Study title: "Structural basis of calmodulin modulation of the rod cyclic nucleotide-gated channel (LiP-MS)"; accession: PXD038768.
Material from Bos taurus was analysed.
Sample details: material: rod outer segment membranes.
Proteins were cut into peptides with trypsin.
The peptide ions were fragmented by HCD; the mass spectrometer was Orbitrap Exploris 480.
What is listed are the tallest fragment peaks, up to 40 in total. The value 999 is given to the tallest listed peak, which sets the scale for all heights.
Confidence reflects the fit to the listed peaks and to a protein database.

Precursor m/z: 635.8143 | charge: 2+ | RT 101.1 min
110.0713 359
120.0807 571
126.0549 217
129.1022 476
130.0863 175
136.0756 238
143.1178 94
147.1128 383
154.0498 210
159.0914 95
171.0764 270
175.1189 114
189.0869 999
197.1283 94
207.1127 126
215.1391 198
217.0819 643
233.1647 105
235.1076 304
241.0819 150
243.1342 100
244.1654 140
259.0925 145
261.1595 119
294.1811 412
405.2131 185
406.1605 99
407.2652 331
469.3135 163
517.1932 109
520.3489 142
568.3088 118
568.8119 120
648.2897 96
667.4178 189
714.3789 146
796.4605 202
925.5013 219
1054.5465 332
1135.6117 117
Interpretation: SEEEEFLLFK 0.99
Elemental formula: C59H87N11O20
Mass error: +0.9 ppm
Explained intensity: 61%
Backbone bonds with an ion: 8 of 9
Measured neutral mass: 1269.614 Da
Residues whose order the peaks leave open: S1-E2
Marked peaks:
147.1128 y1
294.1811 y2
407.2652 y3
520.3489 y4
667.4178 y5
796.4605 y6
925.5013 y7
1054.5465 y8
217.0819 b2
129.1022 y1-18
130.0863 y1-17
189.0869 a2
233.1647 int(FL-28)
241.0819 int(EE-18)
259.0925 int(EE)
261.1595 int(FL)
406.1605 int(EEF)
120.0807 immonium F